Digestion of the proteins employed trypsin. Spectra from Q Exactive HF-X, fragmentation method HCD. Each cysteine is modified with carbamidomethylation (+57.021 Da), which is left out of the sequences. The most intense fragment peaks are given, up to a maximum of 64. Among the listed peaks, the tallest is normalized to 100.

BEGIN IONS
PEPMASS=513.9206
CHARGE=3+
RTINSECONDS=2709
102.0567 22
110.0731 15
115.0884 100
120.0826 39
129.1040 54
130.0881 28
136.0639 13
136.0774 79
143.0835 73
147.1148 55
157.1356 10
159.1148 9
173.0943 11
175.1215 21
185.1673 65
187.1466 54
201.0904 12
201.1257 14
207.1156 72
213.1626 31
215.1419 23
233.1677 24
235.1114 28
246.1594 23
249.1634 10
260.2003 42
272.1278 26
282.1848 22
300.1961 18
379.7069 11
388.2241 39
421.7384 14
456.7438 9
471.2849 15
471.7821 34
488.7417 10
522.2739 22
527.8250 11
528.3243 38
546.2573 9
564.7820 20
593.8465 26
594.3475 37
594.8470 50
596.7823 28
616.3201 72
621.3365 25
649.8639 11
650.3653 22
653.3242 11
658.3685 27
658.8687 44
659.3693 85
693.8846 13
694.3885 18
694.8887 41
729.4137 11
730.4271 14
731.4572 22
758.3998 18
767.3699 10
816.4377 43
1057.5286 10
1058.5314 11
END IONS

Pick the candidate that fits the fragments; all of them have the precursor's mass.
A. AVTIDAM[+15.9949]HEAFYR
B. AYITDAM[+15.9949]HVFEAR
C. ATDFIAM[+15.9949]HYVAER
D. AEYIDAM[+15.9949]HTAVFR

Answer B: AYITDAM[+15.9949]HVFEAR. Matching the b and y ions to the spectrum gives 1 for A, 11 for B, 2 for C and 2 for D.

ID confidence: confident, 99%
Interpreted peaks: 175.1215: y(1)+ | 246.1594: y(2)+ | 522.2739: y(4)+ | 621.3365: y(5)+ | 758.3998: y(6)+ | 379.7069: y(6)++ | 488.7417: y(8)++ | 546.2573: y(9)++ | 596.7823: y(10)++ | 653.3242: y(11)++ | 235.1114: b(2)+ | 456.7438: y(8)-CH4SO++ | 564.7820: y(10)-CH4SO++ | 207.1156: a(2)+ | 102.0567: imm(E) | 110.0731: imm(H) | 120.0826: imm(F) | 136.0774: imm(Y)
Likely interfering peptide: IVSIPMPSGK (2+), giving 147.1148: y(1)+ | 213.1626: b(2)+ | 300.1961: b(3)+ | 388.2241: y(4)+ | 616.3201: y(6)+ | 816.4377: y(8)+